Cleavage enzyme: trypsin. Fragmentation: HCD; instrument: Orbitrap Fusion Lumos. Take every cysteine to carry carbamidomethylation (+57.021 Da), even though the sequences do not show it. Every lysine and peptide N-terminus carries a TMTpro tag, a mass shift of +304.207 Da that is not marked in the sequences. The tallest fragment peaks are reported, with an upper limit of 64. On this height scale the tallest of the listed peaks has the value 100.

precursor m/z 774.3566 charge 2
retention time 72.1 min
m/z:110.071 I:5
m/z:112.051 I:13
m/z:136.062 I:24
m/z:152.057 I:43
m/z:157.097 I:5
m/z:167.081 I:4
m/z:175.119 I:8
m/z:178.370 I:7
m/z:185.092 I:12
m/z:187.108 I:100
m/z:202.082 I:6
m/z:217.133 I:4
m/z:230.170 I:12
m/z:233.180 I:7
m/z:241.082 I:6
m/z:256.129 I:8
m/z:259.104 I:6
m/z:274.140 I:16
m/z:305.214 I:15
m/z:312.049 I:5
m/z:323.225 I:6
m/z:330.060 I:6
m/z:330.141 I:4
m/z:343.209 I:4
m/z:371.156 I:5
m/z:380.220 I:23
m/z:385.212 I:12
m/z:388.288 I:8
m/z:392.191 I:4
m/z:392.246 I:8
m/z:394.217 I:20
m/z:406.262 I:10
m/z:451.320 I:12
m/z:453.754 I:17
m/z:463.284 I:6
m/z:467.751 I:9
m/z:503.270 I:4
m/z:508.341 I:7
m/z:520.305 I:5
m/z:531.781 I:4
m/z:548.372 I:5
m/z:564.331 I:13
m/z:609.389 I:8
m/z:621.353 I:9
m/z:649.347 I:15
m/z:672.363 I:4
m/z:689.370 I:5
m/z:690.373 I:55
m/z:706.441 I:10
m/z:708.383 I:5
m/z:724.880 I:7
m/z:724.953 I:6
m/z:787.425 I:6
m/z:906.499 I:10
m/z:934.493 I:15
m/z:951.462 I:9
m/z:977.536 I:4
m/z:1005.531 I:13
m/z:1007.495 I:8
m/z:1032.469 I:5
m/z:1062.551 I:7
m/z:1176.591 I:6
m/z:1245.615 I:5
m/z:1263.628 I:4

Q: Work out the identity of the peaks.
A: 187.108 y2 | 256.129 y3-H2O | 259.104 int(GNS) | 274.140 y3 | 305.214 cleaved tag | 330.141 int(AGNS) | 371.156 y4-NH3 | 406.262 b1 | 463.284 b2 | 564.331 b3 | 621.353 b4 | 690.373 b5-H3PO4 | 787.425 b6-H3PO4 | 934.493 b7-H3PO4 | 1005.531 b8-H3PO4 | 1032.469 b7 | 1062.551 b9-H3PO4 | 1176.591 b10-H3PO4 | 1263.628 b11-H3PO4

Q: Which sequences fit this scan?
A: TGTGS[Phospho]PFAGNSPA
Probability: 99%

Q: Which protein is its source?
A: Zinc finger CCCH domain-containing protein 4 (Zc3h4, Q6ZPZ3), residues 1266 to 1278.

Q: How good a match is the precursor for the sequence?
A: The theoretical value, m/z 774.3567, yields a relative error of -0.2 ppm.